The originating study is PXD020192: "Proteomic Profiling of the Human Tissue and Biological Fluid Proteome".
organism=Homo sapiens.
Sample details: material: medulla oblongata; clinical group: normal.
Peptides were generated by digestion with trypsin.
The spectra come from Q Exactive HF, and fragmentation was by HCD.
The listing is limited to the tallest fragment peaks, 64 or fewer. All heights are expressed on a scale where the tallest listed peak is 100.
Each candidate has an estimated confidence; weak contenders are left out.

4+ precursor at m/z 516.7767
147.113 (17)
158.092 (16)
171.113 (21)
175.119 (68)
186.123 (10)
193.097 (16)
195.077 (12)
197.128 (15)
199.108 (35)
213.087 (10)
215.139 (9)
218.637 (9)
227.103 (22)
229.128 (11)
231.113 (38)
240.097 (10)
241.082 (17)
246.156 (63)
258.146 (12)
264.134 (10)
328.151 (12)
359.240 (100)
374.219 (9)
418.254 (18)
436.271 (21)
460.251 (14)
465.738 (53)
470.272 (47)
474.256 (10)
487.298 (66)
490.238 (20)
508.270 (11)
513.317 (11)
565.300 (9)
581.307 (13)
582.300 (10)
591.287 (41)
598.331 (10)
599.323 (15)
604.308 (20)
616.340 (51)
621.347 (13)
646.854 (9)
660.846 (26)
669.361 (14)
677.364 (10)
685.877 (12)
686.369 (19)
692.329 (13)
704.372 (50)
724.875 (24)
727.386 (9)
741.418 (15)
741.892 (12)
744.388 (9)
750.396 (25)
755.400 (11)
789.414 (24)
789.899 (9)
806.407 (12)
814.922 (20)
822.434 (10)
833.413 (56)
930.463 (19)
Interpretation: [+57.0215]-KIHEEEVRELQEQLAR
Match confidence: 85%
Could also be: none
Formula: C87H146N28O30
Error: +0.8 ppm
Bonds covered: 12 of 15
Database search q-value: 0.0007
Order not fixed by the main ion series: I2-H3, V7-E9
Peak labels:
158.092: y1-17
175.119: y1
186.123: b1
218.637: b3^2
229.128: y2-17
246.156: y2
359.240: y3
418.254: b3-18
436.271: b3
470.272: y4-17
487.298: y4
565.300: b4
598.331: y5-18
599.323: y5-17
604.308: b9^2
616.340: y5
621.347: y10^2
660.846: b10^2
677.364: y11-17^2
685.877: y11^2
724.875: b11^2
727.386: y6-17
741.892: y12-17^2
744.388: y6
750.396: y12^2
789.414: b12^2
806.407: y13-17^2
814.922: y13^2